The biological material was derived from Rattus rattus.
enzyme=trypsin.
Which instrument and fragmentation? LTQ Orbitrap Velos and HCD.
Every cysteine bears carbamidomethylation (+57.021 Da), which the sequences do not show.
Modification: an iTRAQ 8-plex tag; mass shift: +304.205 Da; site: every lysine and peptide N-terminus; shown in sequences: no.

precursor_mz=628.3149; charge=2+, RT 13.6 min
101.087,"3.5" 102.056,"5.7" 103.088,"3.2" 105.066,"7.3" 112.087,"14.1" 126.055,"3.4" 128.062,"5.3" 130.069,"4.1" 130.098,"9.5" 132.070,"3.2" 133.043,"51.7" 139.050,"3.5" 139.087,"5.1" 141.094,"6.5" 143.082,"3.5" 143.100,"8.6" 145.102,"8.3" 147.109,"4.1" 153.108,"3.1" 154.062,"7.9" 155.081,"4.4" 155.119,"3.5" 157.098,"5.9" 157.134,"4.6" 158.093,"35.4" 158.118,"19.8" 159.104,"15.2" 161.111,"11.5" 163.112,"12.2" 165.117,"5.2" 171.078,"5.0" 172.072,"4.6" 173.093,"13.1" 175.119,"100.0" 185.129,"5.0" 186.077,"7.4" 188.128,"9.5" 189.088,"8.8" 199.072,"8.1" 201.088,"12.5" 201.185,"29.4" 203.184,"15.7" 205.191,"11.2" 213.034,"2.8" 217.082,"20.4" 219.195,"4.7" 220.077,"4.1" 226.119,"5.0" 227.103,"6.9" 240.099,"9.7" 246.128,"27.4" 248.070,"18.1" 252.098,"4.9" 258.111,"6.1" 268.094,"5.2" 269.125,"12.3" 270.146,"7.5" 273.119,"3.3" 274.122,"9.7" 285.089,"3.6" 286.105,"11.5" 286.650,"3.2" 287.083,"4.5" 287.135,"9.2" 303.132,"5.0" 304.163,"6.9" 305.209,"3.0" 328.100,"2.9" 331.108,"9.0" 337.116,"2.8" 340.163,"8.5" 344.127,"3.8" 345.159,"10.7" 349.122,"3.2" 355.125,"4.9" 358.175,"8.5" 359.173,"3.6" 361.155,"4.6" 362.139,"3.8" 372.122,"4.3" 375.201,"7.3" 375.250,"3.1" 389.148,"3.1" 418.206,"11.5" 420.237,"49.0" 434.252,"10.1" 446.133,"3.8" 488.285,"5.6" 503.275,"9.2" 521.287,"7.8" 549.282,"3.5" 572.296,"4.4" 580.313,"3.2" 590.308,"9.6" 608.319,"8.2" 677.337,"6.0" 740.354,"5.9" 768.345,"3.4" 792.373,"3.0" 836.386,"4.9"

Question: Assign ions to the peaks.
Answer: {"175.119": "y1+", "304.163": "y2+", "375.201": "y3+", "488.285": "y4+", "836.386": "y7+", "420.237": "b1+", "521.287": "b2+", "608.319": "b3+", "768.345": "b4+", "158.093": "y1-NH3+", "287.135": "y2-NH3+", "358.175": "y3-NH3+", "359.173": "y6-H2O++", "503.275": "b2-H2O+", "590.308": "b3-H2O+", "580.313": "a3+", "740.354": "a4+", "331.108": "internal-TSC-H2O", "345.159": "internal-CLA", "349.122": "internal-TSC", "361.155": "internal-SCL", "102.056": "immonium E", "112.087": "immonium R-NH3", "133.043": "immonium C(cam)", "305.209": "tag ion"}

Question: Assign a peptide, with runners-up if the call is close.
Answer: DTSCLAER (confident)

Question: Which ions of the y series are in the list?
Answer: y1, y2, y3, y4 and y7.

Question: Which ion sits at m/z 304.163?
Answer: It is y2+ at m/z 304.163: the last 2 residues (ER), charge 1+.